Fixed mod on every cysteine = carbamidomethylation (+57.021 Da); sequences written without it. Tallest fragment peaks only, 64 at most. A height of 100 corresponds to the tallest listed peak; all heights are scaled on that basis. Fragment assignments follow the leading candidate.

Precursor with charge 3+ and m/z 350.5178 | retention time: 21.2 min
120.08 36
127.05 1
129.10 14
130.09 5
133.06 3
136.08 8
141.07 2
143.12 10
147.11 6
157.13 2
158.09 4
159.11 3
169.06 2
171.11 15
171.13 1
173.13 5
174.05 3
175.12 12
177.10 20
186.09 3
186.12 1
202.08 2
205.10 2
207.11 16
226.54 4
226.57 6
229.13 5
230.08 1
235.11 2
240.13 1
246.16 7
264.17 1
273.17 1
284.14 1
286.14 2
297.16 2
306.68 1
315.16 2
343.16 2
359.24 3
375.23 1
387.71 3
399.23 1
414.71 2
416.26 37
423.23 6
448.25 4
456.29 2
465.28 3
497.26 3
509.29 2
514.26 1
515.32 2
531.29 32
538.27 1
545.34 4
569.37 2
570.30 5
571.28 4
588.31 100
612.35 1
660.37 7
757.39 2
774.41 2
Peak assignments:
147.11: y1 +K
545.34: y4 +ERL
273.17: y4^2+
660.37: y5 +D
774.41: y6 +N
387.71: y6^2+
423.23: y7^2+ +A
205.10: b2 +GF
129.10: y1-H2O
130.09: y1-NH3
264.17: y4-H2O^2+
757.39: y6-NH3
414.71: y7-NH3^2+
177.10: a2
399.23: int(ERL)
514.26: int(DERL)
120.08: Imm-F
Suggested sequence: GFANDERLK (prob. 80%); alternatively something unlisted (prob. 20%)

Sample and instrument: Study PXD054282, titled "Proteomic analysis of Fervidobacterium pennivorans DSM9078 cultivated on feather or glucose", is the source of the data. Sampled organism(s): Fervidobacterium pennivorans DSM 9078. Cleaved with trypsin. The measurements were made on Orbitrap Exploris 480.